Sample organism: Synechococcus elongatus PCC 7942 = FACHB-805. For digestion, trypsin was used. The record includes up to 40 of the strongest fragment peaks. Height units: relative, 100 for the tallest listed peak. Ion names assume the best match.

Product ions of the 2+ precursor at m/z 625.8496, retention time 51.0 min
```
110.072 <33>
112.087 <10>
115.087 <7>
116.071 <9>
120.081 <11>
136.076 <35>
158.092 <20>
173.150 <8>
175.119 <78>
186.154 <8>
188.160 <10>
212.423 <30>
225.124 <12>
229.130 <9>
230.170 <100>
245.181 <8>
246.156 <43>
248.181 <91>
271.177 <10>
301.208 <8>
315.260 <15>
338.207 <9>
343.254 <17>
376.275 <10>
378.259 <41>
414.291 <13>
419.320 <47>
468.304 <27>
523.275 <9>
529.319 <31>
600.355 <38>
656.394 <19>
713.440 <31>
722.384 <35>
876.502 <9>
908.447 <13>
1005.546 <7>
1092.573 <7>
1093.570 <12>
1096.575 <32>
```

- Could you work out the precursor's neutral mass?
  1249.685 Da [(m/z − 1.00728) × 2].

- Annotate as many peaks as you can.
  230.170	cleaved tag
175.119	y1
246.156	y2
600.355	b4
136.076	imm. Y
722.384	y6
529.319	b3
713.440	b5
158.092	y1-NH3
343.254	b1
315.260	a1
414.291	b2
908.447	y8
112.087	imm. R-NH3
229.130	y2-NH3
876.502	b6
1005.546	b7

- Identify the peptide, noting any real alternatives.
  {"[TMT6plex]-LADAIYEAR": "confident"}

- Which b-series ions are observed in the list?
  b1, b2, b3, b4, b5, b6 and b7.

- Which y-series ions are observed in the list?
  y1, y2, y6 and y8.

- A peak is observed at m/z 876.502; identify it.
  The ion b6 accounts for m/z 876.502: the first 6 residues (LADAIY), charge 1+.

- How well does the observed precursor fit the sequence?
  By calculation the m/z is 625.8507, which means an error of -1.8 ppm.